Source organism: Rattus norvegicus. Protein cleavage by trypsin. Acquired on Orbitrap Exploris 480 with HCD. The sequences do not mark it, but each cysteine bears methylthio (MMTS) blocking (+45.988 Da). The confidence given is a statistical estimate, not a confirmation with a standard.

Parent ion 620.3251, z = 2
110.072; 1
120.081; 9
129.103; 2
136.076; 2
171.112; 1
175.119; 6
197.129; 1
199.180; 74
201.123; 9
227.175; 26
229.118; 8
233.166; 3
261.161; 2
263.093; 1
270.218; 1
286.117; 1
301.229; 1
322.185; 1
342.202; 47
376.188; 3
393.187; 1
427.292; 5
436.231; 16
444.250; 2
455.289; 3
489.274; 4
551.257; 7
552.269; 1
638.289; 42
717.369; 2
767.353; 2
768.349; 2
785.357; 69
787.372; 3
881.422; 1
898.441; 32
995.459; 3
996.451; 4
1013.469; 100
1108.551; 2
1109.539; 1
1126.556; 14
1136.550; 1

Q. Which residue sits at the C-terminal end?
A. Residue: arginine (R).

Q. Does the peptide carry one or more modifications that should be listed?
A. No modification to report.

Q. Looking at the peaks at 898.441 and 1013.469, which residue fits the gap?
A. Gap of 115.028 observed, consistent with residue mass 115.027 for aspartate (D).

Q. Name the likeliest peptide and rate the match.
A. LLDLFSDNFR 0.99

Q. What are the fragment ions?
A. 175.12: y1 | 322.19: y2 | 436.23: y3 | 551.26: y4 | 638.29: y5 | 785.36: y6 | 393.19: y6++ | 898.44: y7 | 1013.47: y8 | 1126.56: y9 | 227.18: b2 | 342.20: b3 | 455.29: b4 | 767.35: y6-H2O | 881.42: y7-NH3 | 995.46: y8-H2O | 1108.55: y9-H2O | 199.18: a2 | 427.29: a4 | 201.12: LD-CO internal | 229.12: LD internal | 233.17: LF-CO internal | 261.16: LF internal | 376.19: DLF internal | 489.27: LDLF internal | 120.08: Imm-F